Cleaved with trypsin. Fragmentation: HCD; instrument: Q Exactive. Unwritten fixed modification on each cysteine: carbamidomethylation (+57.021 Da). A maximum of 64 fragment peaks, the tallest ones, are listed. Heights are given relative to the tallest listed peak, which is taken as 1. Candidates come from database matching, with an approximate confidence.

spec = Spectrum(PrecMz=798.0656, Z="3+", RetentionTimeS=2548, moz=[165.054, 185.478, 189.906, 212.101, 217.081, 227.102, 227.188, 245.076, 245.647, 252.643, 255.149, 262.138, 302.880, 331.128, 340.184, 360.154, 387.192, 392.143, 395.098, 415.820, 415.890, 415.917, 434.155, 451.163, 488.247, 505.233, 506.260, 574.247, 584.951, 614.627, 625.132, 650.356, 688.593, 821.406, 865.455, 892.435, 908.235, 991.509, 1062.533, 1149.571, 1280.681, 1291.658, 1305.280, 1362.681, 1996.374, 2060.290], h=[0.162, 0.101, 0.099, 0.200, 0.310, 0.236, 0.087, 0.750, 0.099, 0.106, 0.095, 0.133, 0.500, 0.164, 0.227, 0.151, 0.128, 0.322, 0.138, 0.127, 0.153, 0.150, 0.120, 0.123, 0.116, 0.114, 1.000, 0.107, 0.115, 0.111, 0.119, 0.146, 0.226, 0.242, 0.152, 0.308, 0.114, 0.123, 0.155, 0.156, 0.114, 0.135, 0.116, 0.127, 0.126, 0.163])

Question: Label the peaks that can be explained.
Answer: y2 +DK = 262.14, y4 +PF = 506.26, y7 +DSL = 821.41, y8 +A = 892.44, y9 +V = 991.51, y10 +A = 1062.53, y11 +S = 1149.57, y13 +AA = 1291.66, y14 +A = 1362.68, b2 +N[+0.9840]E = 245.08, b3 +F = 392.14, b4 +L = 505.23, y4-18 = 488.25, b5-18 = 574.25, a2 = 217.08, internal-PE = 227.10, internal-PEL = 340.18, internal-PFD = 360.15

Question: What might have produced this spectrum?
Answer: N[+0.9840]EFLSPELVAAASAVADSLPFDK (probable, 95%)

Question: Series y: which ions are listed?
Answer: y2, y4, y7, y8, y9, y10, y11, y13 and y14.

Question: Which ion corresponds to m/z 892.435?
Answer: m/z 892.435 corresponds to y8, i.e. the last 8 residues (ADSLPFDK), charge 1+.

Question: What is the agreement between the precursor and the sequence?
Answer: Theoretical m/z 798.0688; mass error -4.0 ppm.

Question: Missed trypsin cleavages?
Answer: Count: 0.